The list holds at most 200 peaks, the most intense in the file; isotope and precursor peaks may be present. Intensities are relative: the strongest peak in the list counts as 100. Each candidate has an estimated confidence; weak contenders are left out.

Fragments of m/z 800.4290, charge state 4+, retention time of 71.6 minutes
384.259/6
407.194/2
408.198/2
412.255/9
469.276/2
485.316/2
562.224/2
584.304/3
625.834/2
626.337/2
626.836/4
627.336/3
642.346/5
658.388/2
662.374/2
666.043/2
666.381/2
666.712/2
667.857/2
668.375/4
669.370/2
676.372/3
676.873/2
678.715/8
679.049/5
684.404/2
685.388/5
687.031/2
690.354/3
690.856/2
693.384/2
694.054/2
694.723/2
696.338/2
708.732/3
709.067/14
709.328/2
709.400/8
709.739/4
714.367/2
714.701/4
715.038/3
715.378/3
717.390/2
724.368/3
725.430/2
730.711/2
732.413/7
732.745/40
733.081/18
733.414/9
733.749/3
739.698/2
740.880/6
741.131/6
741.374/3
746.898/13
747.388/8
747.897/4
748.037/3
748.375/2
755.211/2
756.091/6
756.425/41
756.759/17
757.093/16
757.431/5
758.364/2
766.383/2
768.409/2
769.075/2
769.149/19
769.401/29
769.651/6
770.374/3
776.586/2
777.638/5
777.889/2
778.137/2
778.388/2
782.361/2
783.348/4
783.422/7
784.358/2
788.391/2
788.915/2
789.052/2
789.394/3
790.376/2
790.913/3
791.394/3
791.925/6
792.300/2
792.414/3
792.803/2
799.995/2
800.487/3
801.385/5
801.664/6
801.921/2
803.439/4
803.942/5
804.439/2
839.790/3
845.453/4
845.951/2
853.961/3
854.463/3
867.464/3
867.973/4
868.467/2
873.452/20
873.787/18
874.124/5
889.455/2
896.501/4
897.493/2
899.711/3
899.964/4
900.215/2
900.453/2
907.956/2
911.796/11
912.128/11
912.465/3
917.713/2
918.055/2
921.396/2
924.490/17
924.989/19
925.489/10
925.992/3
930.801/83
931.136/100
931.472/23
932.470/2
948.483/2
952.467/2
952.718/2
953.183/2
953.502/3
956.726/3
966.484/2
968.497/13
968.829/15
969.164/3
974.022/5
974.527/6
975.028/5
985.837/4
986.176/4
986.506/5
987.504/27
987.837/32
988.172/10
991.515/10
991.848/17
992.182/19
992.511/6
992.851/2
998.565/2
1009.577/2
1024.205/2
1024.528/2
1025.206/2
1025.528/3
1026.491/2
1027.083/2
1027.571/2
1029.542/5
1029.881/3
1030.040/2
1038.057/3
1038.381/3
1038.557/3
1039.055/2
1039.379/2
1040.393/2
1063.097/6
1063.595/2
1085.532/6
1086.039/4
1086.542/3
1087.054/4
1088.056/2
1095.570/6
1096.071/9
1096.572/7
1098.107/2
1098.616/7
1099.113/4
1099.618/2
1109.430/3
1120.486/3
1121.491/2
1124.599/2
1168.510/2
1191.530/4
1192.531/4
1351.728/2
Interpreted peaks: 625.834 -> y11^2; 690.354 -> y12^2; 746.898 -> y13^2; 803.439 -> y14^2; 867.464 -> y15^2; 924.490 -> y16^2; 974.022 -> y17^2; 1038.057 -> y18^2; 1095.570 -> y19^2; 730.711 -> y19^3; 768.409 -> y20^3; 953.183 -> y26^3; 991.515 -> y27^3; 725.430 -> b7; 896.501 -> b9; 1009.577 -> b10; 1124.599 -> b11; 626.836 -> b12^2; 1351.728 -> b13; 676.372 -> b13^2; 853.961 -> b16^2; 783.422 -> b22^3; 1029.542 -> y18-17^2; 667.857 -> b13-17^2; 788.915 -> b15-17^2; 845.453 -> b16-17^2; 626.337 -> y11^2 13C; 627.336 -> b12^2 13C; 676.873 -> b13^2 13C; 690.856 -> y12^2 13C; 803.942 -> y14^2 13C; 804.439 -> y14^2 13C2; 845.951 -> b16-17^2 13C; 854.463 -> b16^2 13C; 867.973 -> y15^2 13C; 868.467 -> y15^2 13C2; 924.989 -> y16^2 13C; 925.489 -> y16^2 13C2; 925.992 -> y16^2 13C3; 974.527 -> y17^2 13C; 975.028 -> y17^2 13C2; 991.848 -> y27^3 13C; 992.182 -> y27^3 13C2; 992.511 -> y27^3 13C3; 1030.040 -> y18-17^2 13C; 1038.557 -> y18^2 13C; 1039.055 -> y18^2 13C2; 1096.071 -> y19^2 13C; 1096.572 -> y19^2 13C2
Candidate: ILDGRVAGNIDQVNQILEVGSRQEGARKY
How sure: 90%
Next best: none
Precursor error: -1.1 ppm
Share of listed intensity explained: 20%
Backbone bonds with an ion: 14 of 28
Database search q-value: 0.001
Residues whose order the peaks leave open: G4-A7, G8-N9, V19-R22, Q23-Y29

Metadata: The sample originates from Chlamydomonas reinhardtii. Proteolysis was carried out with chymotrypsin. Fragment spectra were generated by CID and measured on Orbitrap Fusion Lumos.